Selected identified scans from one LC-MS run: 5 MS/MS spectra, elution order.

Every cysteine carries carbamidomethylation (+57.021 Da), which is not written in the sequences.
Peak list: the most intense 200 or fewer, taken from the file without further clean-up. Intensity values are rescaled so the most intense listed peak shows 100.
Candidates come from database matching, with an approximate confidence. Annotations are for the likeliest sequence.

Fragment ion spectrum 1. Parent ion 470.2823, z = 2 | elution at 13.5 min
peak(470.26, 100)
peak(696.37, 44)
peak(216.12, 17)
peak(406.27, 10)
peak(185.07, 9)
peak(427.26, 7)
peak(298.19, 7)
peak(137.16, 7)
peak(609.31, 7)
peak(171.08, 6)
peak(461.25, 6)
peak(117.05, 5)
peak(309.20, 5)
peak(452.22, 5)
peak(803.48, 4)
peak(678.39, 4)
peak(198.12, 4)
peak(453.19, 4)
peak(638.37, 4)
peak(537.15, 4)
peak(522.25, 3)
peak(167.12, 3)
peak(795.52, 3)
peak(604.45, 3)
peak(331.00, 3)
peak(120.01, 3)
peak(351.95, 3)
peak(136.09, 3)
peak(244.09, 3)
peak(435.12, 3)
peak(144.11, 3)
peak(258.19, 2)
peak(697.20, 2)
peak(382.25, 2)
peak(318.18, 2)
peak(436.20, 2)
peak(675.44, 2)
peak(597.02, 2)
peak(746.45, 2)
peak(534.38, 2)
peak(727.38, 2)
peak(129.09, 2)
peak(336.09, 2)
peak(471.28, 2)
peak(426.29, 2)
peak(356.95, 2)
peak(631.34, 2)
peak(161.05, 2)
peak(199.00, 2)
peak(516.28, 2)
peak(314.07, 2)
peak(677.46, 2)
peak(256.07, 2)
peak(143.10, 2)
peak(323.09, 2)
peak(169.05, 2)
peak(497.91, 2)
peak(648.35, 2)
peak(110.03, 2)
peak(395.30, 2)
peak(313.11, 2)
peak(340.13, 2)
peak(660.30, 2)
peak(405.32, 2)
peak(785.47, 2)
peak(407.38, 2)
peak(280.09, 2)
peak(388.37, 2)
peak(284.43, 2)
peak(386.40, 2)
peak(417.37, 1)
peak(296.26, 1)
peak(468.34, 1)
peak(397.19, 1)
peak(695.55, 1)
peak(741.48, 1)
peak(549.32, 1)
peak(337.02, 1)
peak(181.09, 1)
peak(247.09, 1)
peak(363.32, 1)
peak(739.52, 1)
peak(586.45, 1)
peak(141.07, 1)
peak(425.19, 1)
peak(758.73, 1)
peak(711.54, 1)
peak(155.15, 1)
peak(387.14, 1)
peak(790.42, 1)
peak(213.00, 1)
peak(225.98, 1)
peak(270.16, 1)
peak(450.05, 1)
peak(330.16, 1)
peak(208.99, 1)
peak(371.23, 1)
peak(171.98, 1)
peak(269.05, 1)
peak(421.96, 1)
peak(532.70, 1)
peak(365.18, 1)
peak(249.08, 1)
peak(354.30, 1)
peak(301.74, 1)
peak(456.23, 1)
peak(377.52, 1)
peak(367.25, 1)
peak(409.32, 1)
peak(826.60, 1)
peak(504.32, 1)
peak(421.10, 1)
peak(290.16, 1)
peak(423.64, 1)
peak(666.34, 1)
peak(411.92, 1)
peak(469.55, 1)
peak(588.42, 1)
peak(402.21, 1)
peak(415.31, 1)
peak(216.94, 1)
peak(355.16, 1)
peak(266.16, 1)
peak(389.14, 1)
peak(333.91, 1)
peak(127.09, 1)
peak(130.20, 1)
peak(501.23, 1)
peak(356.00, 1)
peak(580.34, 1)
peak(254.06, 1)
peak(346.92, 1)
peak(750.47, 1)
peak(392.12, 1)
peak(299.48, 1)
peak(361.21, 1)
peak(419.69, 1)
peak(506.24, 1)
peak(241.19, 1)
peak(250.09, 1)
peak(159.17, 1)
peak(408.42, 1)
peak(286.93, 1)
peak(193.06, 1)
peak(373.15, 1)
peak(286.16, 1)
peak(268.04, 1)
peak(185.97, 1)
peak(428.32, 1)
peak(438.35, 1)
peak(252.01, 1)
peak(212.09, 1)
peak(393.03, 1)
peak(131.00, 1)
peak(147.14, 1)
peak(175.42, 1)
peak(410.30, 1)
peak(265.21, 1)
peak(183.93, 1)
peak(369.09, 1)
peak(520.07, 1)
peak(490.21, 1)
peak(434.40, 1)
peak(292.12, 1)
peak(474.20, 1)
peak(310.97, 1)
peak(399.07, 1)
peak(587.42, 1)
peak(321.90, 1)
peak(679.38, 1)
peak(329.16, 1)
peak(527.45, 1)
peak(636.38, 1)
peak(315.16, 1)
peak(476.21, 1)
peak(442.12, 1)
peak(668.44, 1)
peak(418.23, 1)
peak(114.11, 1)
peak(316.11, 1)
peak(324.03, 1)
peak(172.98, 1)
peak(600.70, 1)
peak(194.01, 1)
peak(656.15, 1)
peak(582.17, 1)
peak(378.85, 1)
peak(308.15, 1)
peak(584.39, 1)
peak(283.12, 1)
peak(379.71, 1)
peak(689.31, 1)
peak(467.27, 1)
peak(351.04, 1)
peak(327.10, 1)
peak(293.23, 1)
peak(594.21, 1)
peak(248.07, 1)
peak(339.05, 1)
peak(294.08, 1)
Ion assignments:
* 155.15 = y1 +K(+8.01)
* 309.20 = y3 +PG
* 406.27 = y4 +P
* 803.48 = y9
* 534.38 = b6
* 631.34 = b7 +P
* 137.16 = y1-H2O
* 461.25 = precursor-H2O^2
* 407.38 = y4 isotope
Possible peptides:
1. K(+8.01)GAAPTPPGK(+8.01), probability 90%
Modifications: a heavy SILAC label on K1 and a heavy SILAC label on K10
Theoretical neutral mass: 938.5520 Da
Explained intensity: 8%

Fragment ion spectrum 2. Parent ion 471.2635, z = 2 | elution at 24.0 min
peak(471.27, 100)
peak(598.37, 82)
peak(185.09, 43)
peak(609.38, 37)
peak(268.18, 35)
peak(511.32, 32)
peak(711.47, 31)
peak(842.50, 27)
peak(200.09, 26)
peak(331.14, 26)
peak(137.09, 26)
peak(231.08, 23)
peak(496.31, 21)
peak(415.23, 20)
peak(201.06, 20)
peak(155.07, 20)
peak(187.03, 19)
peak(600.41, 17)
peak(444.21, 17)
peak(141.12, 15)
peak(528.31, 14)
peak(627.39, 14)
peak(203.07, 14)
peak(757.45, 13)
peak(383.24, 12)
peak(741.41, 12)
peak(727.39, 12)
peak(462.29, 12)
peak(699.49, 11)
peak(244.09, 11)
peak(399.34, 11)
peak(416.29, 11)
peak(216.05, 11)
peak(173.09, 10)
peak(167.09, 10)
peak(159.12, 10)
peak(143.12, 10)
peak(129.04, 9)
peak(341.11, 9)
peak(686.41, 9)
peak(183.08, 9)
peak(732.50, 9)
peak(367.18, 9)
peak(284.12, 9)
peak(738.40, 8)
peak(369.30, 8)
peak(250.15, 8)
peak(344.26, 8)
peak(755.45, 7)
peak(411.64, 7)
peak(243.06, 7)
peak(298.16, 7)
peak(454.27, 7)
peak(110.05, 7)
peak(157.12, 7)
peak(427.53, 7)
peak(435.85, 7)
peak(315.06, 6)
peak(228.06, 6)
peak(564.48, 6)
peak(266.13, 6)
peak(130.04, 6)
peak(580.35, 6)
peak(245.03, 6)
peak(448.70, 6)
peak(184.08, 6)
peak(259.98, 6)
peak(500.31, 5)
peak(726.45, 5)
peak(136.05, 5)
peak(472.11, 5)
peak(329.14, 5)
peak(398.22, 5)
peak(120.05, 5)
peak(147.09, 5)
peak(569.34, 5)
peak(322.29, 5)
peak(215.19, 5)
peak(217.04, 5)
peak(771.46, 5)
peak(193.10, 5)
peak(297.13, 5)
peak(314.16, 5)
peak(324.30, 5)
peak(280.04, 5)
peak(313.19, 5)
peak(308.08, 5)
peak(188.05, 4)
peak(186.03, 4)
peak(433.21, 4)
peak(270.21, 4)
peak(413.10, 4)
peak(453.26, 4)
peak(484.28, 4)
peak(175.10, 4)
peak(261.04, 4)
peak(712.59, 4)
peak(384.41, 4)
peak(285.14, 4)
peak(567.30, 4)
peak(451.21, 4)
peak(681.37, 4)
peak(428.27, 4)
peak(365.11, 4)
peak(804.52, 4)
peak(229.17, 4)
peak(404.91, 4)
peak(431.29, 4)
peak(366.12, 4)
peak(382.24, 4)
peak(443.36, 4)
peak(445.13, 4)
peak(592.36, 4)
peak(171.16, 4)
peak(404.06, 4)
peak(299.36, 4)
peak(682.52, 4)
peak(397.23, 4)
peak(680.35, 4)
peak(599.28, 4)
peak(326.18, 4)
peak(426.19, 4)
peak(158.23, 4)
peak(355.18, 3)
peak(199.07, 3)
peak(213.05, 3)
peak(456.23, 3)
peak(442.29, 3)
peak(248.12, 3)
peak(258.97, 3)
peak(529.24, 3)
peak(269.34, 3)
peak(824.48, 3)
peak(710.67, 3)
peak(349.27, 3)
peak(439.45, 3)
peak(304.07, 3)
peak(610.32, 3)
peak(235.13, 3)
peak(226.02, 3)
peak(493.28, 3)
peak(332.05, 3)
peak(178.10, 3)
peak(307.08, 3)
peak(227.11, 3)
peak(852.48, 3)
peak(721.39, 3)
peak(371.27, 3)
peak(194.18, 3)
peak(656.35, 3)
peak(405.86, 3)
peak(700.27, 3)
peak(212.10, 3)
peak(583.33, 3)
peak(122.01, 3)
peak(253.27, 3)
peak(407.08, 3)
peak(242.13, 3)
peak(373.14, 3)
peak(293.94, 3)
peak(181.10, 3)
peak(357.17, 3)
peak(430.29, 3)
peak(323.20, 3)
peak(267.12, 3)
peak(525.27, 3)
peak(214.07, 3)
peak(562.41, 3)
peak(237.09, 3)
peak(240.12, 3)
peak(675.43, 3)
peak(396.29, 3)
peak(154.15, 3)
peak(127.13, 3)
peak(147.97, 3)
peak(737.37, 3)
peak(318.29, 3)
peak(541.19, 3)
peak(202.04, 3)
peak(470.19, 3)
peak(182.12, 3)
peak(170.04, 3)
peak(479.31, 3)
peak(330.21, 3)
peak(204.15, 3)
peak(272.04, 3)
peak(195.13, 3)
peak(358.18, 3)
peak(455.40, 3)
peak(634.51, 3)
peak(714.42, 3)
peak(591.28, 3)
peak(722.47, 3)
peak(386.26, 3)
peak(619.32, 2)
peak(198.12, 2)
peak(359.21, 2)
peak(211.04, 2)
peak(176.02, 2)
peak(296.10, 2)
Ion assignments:
* 155.07 = y1 +K(+8.01)
* 284.12 = y2 +E
* 415.23 = y3 +M
* 528.31 = y4 +I
* 627.39 = y5 +V
* 755.45 = y6 +Q
* 842.50 = y7 +S
* 187.03 = b2 +VS
* 137.09 = y1-H2O
* 511.32 = y4-NH3
* 738.40 = y6-NH3
* 297.13 = b3-H2O
* 298.16 = b3-NH3
* 396.29 = b4-H2O
* 159.12 = a2
* 462.29 = precursor-H2O^2
* 529.24 = y4 isotope
Possible peptides:
1. VSQVIMEK(+8.01), probability 99%
Modifications: a heavy SILAC label on K8
Theoretical neutral mass: 940.5143 Da
Explained intensity: 16%

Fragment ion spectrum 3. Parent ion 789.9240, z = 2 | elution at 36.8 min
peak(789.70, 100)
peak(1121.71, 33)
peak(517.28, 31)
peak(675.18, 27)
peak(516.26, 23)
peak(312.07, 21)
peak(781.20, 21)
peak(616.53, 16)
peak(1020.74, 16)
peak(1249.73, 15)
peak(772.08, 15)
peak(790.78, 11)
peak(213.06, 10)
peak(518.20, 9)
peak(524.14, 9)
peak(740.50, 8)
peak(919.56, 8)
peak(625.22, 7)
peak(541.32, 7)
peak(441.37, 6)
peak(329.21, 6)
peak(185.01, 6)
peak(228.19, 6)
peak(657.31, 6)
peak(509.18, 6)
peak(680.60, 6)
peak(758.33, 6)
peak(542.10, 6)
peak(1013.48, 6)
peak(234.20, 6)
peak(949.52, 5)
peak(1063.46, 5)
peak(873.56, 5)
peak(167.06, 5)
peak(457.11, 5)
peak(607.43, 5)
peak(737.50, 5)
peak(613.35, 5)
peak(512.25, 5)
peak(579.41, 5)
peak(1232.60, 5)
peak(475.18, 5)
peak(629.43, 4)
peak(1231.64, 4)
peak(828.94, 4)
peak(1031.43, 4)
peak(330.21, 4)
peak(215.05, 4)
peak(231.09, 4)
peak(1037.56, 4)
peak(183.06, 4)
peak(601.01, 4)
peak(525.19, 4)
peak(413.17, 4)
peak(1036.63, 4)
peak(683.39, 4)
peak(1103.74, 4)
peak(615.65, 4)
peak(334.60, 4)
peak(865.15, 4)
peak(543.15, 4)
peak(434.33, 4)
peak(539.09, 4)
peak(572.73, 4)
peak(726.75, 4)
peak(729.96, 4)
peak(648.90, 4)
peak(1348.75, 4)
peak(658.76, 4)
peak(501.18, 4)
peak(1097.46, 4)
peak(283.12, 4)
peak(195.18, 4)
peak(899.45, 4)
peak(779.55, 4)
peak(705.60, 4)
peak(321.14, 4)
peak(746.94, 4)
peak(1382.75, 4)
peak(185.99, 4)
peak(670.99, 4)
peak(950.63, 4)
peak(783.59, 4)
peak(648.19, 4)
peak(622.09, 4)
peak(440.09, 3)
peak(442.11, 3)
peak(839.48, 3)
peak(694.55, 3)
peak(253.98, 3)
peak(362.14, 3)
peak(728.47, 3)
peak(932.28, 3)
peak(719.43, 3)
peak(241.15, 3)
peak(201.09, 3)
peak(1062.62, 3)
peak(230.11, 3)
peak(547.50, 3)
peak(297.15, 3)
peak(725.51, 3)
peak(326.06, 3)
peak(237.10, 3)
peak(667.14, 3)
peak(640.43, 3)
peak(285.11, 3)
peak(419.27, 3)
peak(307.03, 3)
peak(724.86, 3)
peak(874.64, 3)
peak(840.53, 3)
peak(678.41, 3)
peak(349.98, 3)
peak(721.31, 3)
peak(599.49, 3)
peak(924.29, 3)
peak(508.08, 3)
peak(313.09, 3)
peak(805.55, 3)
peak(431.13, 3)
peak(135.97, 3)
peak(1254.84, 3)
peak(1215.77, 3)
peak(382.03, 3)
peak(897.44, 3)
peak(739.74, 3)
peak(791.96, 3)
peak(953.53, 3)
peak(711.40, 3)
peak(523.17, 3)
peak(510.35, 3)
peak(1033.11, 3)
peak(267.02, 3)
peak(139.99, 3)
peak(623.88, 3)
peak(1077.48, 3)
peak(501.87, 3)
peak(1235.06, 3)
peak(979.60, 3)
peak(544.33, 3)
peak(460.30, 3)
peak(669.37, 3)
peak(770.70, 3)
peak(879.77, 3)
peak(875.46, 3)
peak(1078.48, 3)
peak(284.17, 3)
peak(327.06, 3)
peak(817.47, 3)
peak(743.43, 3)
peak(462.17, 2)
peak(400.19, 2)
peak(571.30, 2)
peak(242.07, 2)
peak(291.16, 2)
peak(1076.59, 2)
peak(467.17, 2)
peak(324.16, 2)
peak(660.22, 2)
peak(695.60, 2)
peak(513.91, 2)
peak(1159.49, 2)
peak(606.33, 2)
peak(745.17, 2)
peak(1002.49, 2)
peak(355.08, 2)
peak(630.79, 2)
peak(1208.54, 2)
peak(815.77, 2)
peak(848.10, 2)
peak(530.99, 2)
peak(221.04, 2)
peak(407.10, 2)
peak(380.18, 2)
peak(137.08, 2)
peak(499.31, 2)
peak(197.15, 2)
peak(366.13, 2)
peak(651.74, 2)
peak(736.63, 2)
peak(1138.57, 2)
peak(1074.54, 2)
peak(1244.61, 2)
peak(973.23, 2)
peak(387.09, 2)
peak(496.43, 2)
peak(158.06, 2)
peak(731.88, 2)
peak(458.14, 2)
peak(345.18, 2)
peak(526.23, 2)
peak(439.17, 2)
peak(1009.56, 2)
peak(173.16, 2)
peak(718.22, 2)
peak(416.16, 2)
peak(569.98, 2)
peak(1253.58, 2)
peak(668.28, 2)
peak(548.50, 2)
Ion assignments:
* 185.01 = y1 +R(+10.01)
* 321.14 = y2 +K(+8.01)
* 434.33 = y3 +L
* 547.50 = y4 +I
* 919.56 = y7 +EDQ
* 1020.74 = y8 +T
* 1121.71 = y9 +T
* 1249.73 = y10 +Q
* 1348.75 = y11 +V
* 675.18 = y11^2
* 231.09 = b2 +ET
* 616.53 = y10-H2O^2
* 213.06 = b2-H2O
* 312.07 = b3-H2O
* 441.37 = b4-NH3
* 541.32 = b5-H2O
* 781.20 = precursor-H2O^2
Possible peptides:
1. ETVQTTEDQILK(+8.01)R(+10.01), probability 99%
Modifications: a heavy SILAC label on K12 and a heavy SILAC label on R13
Theoretical neutral mass: 1577.8380 Da
Explained intensity: 21%

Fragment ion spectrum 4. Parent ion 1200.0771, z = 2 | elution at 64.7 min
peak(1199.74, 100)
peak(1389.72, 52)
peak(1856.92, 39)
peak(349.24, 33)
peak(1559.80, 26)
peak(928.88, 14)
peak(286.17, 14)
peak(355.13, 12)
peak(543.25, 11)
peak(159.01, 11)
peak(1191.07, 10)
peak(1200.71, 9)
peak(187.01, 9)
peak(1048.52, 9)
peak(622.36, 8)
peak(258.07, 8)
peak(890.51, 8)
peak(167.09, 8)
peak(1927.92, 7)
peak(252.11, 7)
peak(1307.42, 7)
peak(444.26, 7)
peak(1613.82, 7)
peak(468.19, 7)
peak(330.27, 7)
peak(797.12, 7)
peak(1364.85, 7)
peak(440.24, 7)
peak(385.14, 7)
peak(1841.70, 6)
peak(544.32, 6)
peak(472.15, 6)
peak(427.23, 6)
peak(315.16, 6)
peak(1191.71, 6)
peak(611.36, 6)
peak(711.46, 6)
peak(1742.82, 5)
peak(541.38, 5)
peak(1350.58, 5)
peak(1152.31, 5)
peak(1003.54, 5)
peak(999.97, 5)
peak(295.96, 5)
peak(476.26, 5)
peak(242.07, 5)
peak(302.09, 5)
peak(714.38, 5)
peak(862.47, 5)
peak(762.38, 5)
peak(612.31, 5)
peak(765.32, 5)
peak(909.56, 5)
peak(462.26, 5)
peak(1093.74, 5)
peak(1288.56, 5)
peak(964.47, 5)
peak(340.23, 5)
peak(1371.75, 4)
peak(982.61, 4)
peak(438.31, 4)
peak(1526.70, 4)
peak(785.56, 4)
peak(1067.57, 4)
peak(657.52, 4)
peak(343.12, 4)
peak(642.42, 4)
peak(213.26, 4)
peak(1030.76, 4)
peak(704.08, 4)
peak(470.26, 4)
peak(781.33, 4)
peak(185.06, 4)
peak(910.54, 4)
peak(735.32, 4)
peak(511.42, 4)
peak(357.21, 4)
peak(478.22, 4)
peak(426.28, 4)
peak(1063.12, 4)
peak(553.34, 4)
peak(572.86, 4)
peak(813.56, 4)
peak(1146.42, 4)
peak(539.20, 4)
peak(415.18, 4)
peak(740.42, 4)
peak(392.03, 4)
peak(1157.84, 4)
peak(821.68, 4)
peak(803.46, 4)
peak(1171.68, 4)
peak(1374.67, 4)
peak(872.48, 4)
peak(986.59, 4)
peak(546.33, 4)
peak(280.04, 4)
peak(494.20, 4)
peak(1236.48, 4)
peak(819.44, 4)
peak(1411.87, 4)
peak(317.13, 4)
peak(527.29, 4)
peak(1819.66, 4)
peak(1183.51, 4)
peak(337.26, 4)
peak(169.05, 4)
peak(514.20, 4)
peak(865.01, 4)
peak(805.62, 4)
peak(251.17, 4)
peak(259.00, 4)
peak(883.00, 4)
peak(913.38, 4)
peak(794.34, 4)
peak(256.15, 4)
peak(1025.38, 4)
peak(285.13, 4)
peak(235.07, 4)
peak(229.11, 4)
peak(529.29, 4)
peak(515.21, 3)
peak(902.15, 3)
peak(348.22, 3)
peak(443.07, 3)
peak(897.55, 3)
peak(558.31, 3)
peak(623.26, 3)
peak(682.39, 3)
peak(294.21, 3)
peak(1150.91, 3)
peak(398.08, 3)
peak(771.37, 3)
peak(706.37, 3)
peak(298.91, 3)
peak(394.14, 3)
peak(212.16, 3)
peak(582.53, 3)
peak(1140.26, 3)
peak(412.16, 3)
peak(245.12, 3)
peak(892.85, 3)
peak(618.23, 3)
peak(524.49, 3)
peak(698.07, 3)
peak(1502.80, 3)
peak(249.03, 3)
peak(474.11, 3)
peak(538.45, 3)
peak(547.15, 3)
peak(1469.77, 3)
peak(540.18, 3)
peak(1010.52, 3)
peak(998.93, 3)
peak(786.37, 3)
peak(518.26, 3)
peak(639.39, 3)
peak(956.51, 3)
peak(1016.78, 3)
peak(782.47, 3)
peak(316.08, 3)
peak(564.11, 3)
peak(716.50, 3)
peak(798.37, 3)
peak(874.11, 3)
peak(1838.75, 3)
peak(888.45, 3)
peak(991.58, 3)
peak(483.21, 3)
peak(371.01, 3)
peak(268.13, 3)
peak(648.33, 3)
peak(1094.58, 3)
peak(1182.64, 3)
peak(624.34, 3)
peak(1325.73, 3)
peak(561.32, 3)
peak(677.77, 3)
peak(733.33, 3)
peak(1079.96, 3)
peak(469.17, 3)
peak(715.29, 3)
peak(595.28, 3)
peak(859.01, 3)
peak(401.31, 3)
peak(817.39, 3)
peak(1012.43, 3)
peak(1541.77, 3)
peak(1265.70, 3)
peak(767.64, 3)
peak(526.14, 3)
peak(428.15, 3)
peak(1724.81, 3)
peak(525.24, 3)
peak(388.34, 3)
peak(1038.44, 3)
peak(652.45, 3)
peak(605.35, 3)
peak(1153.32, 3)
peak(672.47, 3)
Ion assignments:
* 185.06 = y1 +R(+10.01)
* 242.07 = y2 +G
* 357.21 = y3 +D
* 819.44 = y7
* 890.51 = y8 +A
* 1003.54 = y9 +I
* 1389.72 = y13
* 1502.80 = y14 +L
* 1559.80 = y15 +G
* 1856.92 = y18 +PSI
* 928.88 = y18^2
* 1927.92 = y19 +A
* 964.47 = y19^2
* 286.17 = b3 +DVA
* 472.15 = b4 +W
* 543.25 = b5 +A
* 897.55 = b9
* 1010.52 = b10 +L
* 167.09 = y1-H2O
* 340.23 = y3-NH3
* 468.19 = y4-NH3
* 714.38 = y6-H2O
* 1541.77 = y15-H2O
* 1742.82 = y17-NH3
* 268.13 = b3-H2O
* 622.36 = b6-H2O
* 258.07 = a3
* 444.26 = a4
* 982.61 = a10
* 1191.07 = precursor-H2O^2
* 159.01 = immonium W
* 469.17 = y4-NH3 isotope
* 623.26 = b6-H2O isotope
Possible peptides:
1. DVAWAPSIGLPTSTIASCSQDGR(+10.01), probability 98%
Modifications: a heavy SILAC label on R23
Theoretical neutral mass: 2398.1462 Da
Explained intensity: 28%

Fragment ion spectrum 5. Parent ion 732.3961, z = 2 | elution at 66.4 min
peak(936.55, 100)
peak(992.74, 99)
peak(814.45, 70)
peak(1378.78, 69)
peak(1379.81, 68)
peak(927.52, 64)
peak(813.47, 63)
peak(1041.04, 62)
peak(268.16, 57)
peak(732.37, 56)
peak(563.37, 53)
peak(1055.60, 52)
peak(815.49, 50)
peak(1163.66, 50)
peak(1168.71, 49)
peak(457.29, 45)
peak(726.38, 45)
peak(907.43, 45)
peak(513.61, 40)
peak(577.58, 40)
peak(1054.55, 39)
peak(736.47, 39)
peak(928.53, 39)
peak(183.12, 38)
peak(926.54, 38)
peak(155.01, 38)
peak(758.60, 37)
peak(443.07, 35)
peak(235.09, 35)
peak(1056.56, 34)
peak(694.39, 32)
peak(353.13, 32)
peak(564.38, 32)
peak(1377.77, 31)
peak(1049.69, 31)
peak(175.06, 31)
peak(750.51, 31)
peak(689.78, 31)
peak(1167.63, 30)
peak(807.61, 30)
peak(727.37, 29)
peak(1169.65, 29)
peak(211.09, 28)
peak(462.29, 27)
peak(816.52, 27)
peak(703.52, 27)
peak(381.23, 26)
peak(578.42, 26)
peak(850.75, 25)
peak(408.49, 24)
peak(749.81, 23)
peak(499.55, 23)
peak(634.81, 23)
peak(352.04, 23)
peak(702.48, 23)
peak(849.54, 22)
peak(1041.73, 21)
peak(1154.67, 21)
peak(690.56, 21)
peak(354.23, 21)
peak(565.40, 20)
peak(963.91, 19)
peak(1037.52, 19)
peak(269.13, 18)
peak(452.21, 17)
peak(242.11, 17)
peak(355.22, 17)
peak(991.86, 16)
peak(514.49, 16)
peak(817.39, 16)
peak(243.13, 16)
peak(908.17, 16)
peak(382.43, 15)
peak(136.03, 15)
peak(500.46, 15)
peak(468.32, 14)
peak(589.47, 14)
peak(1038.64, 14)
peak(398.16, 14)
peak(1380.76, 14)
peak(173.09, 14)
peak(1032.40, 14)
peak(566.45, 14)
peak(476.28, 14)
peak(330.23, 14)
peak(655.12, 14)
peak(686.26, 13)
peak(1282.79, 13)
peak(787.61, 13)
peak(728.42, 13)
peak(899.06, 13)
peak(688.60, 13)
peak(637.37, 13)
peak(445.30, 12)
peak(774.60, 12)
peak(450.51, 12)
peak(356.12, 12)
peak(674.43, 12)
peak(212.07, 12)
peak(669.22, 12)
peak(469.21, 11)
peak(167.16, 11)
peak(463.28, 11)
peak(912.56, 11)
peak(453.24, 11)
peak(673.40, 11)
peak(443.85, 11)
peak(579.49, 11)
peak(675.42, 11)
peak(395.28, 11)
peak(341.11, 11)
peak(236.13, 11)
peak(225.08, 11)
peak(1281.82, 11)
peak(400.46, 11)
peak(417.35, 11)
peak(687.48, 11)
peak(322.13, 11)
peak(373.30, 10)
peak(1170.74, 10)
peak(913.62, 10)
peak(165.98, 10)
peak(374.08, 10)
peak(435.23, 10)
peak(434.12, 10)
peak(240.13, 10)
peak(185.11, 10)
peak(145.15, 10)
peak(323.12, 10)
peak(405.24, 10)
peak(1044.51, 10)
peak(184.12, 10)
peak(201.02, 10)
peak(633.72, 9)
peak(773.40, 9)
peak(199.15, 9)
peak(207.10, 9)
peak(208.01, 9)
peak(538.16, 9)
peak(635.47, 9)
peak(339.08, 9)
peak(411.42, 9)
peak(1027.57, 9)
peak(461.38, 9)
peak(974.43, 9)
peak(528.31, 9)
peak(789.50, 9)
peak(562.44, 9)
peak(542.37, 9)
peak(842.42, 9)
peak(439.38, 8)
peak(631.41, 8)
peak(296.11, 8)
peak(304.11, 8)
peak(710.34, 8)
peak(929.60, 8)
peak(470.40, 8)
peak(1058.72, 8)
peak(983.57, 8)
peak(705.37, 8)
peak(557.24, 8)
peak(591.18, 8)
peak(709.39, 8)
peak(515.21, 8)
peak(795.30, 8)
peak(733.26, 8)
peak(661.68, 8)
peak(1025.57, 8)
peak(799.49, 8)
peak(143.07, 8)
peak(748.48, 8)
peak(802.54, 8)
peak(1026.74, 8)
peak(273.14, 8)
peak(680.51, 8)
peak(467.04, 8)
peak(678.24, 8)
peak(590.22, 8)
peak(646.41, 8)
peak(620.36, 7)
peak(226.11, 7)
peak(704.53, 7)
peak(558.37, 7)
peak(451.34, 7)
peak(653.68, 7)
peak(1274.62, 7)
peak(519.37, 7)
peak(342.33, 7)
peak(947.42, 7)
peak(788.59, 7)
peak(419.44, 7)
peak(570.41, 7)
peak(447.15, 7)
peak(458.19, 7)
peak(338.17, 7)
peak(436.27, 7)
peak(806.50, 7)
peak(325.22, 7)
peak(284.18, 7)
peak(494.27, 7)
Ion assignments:
* 185.11 = y1 +R(+10.01)
* 419.44 = y3 +SF
* 476.28 = y4 +G
* 589.47 = y5 +L
* 736.47 = y6 +F
* 849.54 = y7 +I
* 936.55 = y8 +S
* 1049.69 = y9 +L
* 1163.66 = y10 +N
* 646.41 = y11^2 +Q
* 173.09 = b2 +TA
* 528.31 = b5 +QNL
* 167.16 = y1-H2O
* 1274.62 = y11-NH3
* 155.01 = b2-H2O
* 284.18 = b3-NH3
* 398.16 = b4-NH3
* 710.34 = b7-H2O
* 1027.57 = b10-H2O
* 145.15 = a2
* 273.14 = a3
Possible peptides:
1. TAQNLSIFLGSFR(+10.01), probability 90%
Modifications: a heavy SILAC label on R13
Theoretical neutral mass: 1462.7808 Da
Explained intensity: 11%

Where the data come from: Sample from Homo sapiens. The study maps the human mitochondrial TOM complex interactome and identifies TRABD as a new interactor. In this dataset, HEK293 cells were treated with TRABD siRNA or non-targeting siRNA, SILAC labelled, and lysates were mixed to measure the effect of TRABD knockdown on the cellular proteome, in four biological replicates with a label switch. The protease used was trypsin. Spectra were recorded on Orbitrap Ascend using HCD fragmentation. Fragment m/z values are accurate only to about 0.5.